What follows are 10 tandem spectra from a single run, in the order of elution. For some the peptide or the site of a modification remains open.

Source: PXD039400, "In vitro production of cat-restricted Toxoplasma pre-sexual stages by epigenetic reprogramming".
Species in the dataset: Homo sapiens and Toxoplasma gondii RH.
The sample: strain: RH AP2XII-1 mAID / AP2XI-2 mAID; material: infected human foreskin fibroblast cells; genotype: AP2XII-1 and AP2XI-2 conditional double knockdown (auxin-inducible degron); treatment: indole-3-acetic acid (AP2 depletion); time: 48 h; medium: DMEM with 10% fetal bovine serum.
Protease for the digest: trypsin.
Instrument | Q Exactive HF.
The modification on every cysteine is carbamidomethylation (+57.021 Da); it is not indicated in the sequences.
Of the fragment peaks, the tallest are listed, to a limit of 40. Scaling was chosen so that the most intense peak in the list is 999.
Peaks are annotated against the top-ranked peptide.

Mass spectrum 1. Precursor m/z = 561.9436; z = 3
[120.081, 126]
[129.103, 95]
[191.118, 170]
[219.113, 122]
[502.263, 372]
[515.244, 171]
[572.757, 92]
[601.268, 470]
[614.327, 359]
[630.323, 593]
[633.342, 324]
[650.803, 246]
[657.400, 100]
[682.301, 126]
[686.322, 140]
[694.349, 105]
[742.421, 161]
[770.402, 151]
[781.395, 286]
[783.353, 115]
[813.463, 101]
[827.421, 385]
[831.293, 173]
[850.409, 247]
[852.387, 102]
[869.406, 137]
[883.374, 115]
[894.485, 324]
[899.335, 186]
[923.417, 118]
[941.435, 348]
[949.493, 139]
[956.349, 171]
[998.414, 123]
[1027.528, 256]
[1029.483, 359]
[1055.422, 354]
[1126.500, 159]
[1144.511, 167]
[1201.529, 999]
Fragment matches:
* 502.263 = y4
* 630.323 = y6 +GA
* 694.349 = b7
* 781.395 = b8 +S
* 1201.529 = y11-NH3
* 601.268 = y11-NH3²⁺
* 923.417 = b9-H2O
Ranking:
  GLASHLDSCLGAPTER: 0.90
Backbone bonds with an ion: 4 of 15 | Protein: HEAT repeat-containing protein 1 (TGRH88_050540, A0A7J6JY25) | Position in protein: 2689-2704 | Measured neutral mass: 1682.809 Da

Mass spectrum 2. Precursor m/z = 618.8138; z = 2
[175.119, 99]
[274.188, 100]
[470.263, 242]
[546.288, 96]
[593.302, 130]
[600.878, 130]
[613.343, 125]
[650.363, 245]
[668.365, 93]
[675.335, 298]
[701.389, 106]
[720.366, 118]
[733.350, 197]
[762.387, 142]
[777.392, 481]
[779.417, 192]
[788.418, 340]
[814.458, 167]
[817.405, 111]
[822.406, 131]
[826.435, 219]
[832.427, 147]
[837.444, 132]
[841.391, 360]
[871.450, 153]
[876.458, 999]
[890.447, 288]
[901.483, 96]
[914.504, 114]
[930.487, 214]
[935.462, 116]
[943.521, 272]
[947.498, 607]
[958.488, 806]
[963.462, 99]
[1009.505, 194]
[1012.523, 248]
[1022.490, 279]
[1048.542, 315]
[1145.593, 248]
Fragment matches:
* 175.119 = y1 +R
* 546.288 = y4 +EEI
* 675.335 = y5 +E
* 788.418 = y6 +I
* 935.462 = y7 +M[Oxidation]
* 1022.490 = y8 +S
* 958.488 = y8-CH4SO
Ranking:
  TLSM[Oxidation]IEEEIR: 0.90
Backbone bonds with an ion: 6 of 9 | Protein: PALM2-AKAP2 fusion protein (PALM2AKAP2, Q9Y2D5) | Position in protein: 949-958 | Measured neutral mass: 1235.613 Da

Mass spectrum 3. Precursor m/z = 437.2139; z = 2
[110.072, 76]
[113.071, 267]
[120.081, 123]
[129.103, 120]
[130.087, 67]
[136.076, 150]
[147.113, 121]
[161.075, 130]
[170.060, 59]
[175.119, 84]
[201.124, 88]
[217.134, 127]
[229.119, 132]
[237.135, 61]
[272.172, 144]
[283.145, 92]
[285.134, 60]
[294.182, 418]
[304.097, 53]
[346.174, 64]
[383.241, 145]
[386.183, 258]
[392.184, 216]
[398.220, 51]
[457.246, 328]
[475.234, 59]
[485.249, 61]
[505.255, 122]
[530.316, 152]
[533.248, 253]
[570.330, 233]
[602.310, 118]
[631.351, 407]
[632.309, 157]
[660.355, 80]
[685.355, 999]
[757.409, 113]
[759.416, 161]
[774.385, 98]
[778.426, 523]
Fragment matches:
* 147.113 = y1 +K
* 294.182 = y2 +F
* 457.246 = y3 +Y
* 570.330 = y4 +L
* 685.355 = y5 +D
* 304.097 = b3 +GMD
* 129.103 = y1-H2O
* 130.087 = y1-NH3
* 161.075 = a2
* 392.184 = int(DLY)
* 120.081 = Imm-F
* 136.076 = Imm-Y
Ranking:
  GMDLYFK: 0.99
Backbone bonds with an ion: 5 of 6 | Measured neutral mass: 872.413 Da

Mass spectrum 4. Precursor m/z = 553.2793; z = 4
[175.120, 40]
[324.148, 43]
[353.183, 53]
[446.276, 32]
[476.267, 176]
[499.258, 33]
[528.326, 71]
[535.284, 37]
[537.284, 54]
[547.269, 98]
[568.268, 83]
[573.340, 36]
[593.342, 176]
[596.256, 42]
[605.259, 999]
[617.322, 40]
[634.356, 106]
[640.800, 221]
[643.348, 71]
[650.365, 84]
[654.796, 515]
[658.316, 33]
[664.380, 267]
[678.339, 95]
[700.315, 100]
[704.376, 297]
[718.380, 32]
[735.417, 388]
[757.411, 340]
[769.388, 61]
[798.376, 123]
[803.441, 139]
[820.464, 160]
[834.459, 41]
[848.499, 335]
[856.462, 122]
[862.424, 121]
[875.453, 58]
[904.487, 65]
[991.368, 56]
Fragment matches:
* 175.120 = y1 +R
* 476.267 = y4 +GML
* 704.376 = y6 +VE
* 803.441 = y7 +V
* 547.269 = y15³⁺
* 658.316 = b6
* 605.259 = b11²⁺
* 654.796 = b12²⁺ +V
* 596.256 = b11-H2O²⁺
Ranking:
  RPTSESPHSDDVVVVEGMLR: 0.90
Backbone bonds with an ion: 8 of 19 | Measured neutral mass: 2209.088 Da
Likely co-fragmented peptide: HWPFMVVNDAGRPK, 3+, precursor 551.95. Ions: b2 324.148, y5 528.326, b4 568.268, y6 643.348, b6 798.376, y8 856.462

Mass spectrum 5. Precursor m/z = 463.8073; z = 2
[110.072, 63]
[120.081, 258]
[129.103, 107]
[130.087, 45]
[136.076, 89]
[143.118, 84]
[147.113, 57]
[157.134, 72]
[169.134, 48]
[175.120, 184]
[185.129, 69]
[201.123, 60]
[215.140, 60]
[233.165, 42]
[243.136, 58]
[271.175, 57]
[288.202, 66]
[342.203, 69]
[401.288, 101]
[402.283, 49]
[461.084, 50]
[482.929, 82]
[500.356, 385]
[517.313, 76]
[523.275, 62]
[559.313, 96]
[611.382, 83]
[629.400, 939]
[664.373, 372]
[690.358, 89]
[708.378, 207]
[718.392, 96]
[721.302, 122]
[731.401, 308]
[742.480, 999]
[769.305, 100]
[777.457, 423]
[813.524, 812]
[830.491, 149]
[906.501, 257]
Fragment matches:
* 175.120 = y1 +R
* 288.202 = y2 +I
* 401.288 = y3 +L
* 500.356 = y4 +V
* 629.400 = y5 +E
* 742.480 = y6 +I
* 813.524 = y7 +A
* 185.129 = b2 +LA
* 271.175 = y2-NH3
* 157.134 = a2
* 215.140 = int(IE-CO)
* 243.136 = int(IE)
* 342.203 = int(IEV)
Ranking:
  LAIEVLIR: 0.99
Backbone bonds with an ion: 7 of 7 | Protein: Uncharacterized protein (BN1205_034040, V5B4G9) | Position in protein: 413-420 | Measured neutral mass: 925.600 Da

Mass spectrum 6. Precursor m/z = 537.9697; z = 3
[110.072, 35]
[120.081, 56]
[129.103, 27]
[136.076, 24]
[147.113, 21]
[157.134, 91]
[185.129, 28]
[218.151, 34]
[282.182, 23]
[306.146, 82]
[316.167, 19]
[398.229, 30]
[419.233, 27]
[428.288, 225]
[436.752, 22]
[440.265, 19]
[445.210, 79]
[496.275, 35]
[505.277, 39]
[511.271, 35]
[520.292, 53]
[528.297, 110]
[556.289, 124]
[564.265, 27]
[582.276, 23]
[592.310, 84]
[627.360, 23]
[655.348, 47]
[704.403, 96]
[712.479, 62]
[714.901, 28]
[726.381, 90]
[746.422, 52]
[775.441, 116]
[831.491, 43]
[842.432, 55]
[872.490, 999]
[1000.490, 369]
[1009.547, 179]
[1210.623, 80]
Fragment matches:
* 147.113 = y1 +K
* 218.151 = y2 +A
* 428.288 = y4 +PL
* 704.403 = y6 +FE
* 775.441 = y7 +A
* 872.490 = y8 +P
* 436.752 = y8²⁺
* 1009.547 = y9 +H
* 505.277 = y9²⁺
* 185.129 = b2 +AL
* 419.233 = b8²⁺
* 528.297 = b10²⁺ +AF
* 129.103 = y1-H2O
* 496.275 = y9-H2O²⁺
* 157.134 = a2
* 282.182 = int(PLA)
* 306.146 = int(SAF)
* 316.167 = int(PAF)
* 445.210 = int(PAFE)
* 655.348 = int(PAFEPL)
* 110.072 = Imm-H
* 120.081 = Imm-F
Ranking:
  ALSAFLHPAFEPLAK: 0.99
Backbone bonds with an ion: 9 of 14 | Protein: WD domain, G-beta repeat-containing protein (BN1205_094390, B6KA99) | Position in protein: 384-398 | Measured neutral mass: 1610.887 Da

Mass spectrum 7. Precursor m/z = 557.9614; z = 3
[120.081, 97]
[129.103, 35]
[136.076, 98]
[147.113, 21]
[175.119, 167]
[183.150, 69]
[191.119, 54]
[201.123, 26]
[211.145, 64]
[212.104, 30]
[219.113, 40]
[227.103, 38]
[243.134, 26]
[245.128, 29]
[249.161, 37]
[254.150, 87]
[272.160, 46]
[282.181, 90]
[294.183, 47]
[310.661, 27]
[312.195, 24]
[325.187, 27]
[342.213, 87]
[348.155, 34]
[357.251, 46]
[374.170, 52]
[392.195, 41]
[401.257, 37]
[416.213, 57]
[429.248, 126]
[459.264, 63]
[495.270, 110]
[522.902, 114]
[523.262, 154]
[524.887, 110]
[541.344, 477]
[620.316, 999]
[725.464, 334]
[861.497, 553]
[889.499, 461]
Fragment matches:
* 175.119 = y1 +R
* 523.262 = y4 +NFS
* 620.316 = y5 +P
* 310.661 = y5²⁺
* 392.195 = y6²⁺ +Y
* 889.499 = b7
* 245.128 = y2-NH3
* 861.497 = a7
* 212.104 = int(PN)
* 120.081 = Imm-F
* 136.076 = Imm-Y
Ranking:
  FDLRPFLYPNFSR: 0.90
Backbone bonds with an ion: 4 of 12 | Protein: NAD(+) synthase (glutamine-hydrolyzing) (BN1205_017020, B9Q5R8) | Position in protein: 787-799 | Measured neutral mass: 1670.862 Da

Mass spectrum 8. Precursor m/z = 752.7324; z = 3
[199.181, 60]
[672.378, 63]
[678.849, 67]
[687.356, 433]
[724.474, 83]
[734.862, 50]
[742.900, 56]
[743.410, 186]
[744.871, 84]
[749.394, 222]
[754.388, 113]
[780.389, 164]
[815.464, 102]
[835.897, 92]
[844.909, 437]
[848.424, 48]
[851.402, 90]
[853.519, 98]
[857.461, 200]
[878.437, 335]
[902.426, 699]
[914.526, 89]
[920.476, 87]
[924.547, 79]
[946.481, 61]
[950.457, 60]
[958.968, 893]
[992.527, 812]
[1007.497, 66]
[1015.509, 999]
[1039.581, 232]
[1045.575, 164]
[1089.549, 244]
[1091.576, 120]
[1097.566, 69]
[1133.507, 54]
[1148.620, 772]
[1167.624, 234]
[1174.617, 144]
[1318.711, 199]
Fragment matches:
* 687.356 = y12²⁺
* 744.871 = y13²⁺ +D
* 780.389 = y14²⁺ +A
* 844.909 = y15²⁺ +E
* 902.426 = y16²⁺ +D
* 958.968 = y17²⁺ +L
* 1015.509 = y18²⁺ +I
* 678.849 = y12-NH3²⁺
* 835.897 = y15-H2O²⁺
* 950.457 = y17-NH3²⁺
* 199.181 = a2
Ranking:
  LIILDEADQMTNAAQNALRR: 0.90
Backbone bonds with an ion: 7 of 19 | Measured neutral mass: 2255.175 Da

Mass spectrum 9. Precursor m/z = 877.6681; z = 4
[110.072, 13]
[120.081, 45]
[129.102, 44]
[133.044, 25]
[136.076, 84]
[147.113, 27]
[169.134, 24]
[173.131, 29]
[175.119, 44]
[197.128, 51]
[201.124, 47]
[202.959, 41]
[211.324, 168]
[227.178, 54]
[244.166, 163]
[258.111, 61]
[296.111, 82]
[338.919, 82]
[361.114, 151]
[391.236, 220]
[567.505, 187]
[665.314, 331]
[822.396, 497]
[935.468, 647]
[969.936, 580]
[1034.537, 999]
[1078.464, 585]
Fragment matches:
* 147.113 = y1 +K
* 244.166 = y2 +P
* 391.236 = y3 +F
* 935.468 = y8
* 1034.537 = y9 +V
* 969.936 = b17²⁺
* 129.102 = y1-H2O
* 133.044 = a1
* 227.178 = int(II)
* 258.111 = int(EQ)
* 110.072 = Imm-H
* 120.081 = Imm-F
* 136.076 = Imm-Y
Ranking:
  CTLEAGAM[Oxidation]TFHYIIEQGVCYLVLCEAAFPK: 0.60
Measured neutral mass: 3506.643 Da

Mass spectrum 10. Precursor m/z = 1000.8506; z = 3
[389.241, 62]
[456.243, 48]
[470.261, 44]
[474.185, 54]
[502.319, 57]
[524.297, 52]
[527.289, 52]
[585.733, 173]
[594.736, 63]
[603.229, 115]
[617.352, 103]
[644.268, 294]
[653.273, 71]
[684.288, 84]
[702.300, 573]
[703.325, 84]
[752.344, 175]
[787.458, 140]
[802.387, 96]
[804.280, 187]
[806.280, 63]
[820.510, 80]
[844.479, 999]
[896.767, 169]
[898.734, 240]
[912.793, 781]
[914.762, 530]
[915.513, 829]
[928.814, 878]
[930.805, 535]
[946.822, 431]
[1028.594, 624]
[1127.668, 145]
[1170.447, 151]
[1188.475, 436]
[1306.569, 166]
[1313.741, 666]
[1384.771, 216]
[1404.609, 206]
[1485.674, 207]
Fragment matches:
* 389.241 = y3 +LEK
* 502.319 = y4 +L
* 617.352 = y5 +D
* 787.458 = y7 +AV
* 844.479 = y8 +G
* 915.513 = y9 +A
* 1028.594 = y10 +L
* 1127.668 = y11 +V
* 1313.741 = y13 +GE
* 1384.771 = y14 +A
* 474.185 = b4
* 603.229 = b5 +E
* 702.300 = b6 +V
* 1404.609 = b14
* 684.288 = b6-H2O
* 1188.475 = b12-H2O
* 1485.674 = b15-H2O
Ranking:
  TQDEEVGDGSTSVVVLAGEVLAGAVDLLEK: 0.90
Backbone bonds with an ion: 14 of 29 | Protein: T-complex protein 1 subunit gamma (BN1205_043850, B9Q045) | Position in protein: 87-116 | Measured neutral mass: 2999.530 Da